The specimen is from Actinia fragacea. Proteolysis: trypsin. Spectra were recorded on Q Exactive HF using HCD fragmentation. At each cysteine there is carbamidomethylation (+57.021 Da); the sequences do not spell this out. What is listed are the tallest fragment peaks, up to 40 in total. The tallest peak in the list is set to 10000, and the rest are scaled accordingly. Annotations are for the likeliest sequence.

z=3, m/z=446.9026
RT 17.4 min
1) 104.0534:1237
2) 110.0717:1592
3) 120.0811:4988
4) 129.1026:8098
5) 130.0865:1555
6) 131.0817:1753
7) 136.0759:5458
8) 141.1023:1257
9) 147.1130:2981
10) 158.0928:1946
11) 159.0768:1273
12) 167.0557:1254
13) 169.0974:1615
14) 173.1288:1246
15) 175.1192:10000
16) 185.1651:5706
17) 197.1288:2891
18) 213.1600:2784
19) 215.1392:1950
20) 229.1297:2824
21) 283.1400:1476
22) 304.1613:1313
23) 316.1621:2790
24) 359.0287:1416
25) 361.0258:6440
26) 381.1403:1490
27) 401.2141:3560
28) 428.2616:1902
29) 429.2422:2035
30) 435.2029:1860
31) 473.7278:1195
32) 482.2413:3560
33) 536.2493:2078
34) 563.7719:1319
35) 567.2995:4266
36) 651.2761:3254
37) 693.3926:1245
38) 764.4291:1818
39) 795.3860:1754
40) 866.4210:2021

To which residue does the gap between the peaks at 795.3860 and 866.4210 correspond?
The gap amounts to 71.0350; the matching residue is alanine (A) at residue mass 71.0371.

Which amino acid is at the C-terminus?
Residue: arginine (R).

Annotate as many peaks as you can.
{"y1": 175.1192, "y5": 567.2995, "y7": 795.3860, "y8": 866.4210, "y9++": 482.2413, "y10++": 563.7719, "b2": 213.1600, "y1-NH3": 158.0928, "y9-NH3++": 473.7278, "a2": 185.1651, "int(PAN)": 283.1400, "imm(H)": 110.0717, "imm(Y)": 136.0759}

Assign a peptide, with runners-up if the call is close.
IVYPANNPTGHR - 0.99